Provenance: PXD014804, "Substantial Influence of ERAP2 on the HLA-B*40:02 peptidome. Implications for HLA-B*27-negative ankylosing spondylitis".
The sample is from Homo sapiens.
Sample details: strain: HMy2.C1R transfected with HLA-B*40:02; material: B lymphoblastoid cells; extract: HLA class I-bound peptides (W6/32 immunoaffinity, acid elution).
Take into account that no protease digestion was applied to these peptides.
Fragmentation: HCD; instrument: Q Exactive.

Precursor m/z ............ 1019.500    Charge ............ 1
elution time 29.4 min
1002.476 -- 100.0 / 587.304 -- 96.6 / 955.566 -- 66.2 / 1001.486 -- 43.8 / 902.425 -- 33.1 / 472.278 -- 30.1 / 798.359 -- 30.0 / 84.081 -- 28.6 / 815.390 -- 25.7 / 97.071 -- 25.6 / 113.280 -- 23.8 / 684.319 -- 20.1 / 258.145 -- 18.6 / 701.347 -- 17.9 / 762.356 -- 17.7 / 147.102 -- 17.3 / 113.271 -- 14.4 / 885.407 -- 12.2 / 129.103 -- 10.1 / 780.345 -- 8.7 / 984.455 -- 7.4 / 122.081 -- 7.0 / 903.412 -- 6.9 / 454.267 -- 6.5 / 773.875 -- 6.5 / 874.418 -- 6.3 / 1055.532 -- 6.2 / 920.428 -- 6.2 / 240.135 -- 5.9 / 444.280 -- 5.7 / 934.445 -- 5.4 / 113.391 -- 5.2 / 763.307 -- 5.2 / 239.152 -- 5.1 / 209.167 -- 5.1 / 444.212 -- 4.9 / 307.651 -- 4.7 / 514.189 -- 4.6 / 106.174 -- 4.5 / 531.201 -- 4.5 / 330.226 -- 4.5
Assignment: KETIDNNSV (99%)
Modifications: none; Molecular formula: C41H70N12O18; Theoretical neutral mass: 1018.4931 Da; Bonds covered: 6 of 8; Protein match: Eukaryotic translation initiation factor 3 subunit E (EIF3E, P60228); Location: 193-201; Neutral mass: 1018.493 Da; Residues whose order the peaks leave open: K1-E2, T3-I4
What each peak is:
- y7, 762.356
- b2, 258.145
- b4, 472.278
- b5, 587.304
- b6, 701.347
- b7, 815.390
- b8, 902.425
- y5-NH3, 531.201
- b4-H2O, 454.267
- b6-NH3, 684.319
- b7-NH3, 798.359
- b8-NH3, 885.407
- a4, 444.280
- prec-H2O, 1001.486
- prec-NH3, 1002.476
- internal TIDN, 444.212
- immonium K-NH3, 84.081